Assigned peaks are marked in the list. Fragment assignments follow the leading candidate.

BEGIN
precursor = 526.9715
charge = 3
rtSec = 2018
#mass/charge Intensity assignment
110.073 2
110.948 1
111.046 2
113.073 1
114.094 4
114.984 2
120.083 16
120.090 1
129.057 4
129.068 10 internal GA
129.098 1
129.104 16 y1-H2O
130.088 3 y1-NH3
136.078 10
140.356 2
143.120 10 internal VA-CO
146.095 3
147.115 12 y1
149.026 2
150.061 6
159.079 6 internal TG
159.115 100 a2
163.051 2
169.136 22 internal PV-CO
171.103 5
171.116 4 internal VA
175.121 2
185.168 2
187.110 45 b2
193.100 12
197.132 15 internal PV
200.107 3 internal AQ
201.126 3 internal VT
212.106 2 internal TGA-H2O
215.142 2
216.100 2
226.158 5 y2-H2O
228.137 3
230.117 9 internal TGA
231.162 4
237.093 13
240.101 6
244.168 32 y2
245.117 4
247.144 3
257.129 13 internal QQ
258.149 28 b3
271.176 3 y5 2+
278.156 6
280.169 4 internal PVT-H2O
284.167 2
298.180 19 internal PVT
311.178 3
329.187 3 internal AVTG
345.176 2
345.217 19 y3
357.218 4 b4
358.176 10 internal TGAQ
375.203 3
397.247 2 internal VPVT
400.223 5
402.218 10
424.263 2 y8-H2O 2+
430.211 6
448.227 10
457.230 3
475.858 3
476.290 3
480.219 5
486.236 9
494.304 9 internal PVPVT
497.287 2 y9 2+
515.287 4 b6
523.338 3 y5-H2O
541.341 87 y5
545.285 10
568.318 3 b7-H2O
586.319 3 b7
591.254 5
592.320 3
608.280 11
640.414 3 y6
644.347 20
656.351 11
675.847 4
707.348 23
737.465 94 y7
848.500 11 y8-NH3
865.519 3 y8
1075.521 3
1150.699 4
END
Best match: SVAVTGAQQPVPVTPK, probability 0.99
Formula: C70H119N19O22; Monoisotopic mass: 1577.8777 Da; Intensity explained: 69%; Bond coverage: 12 of 15; Precursor neutral mass: 1577.893 Da; Order not fixed by the main ion series: S1-V2, T5-G6, P12-V13

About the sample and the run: Material from Homo sapiens was analysed. Note that fragmentation was by HCD.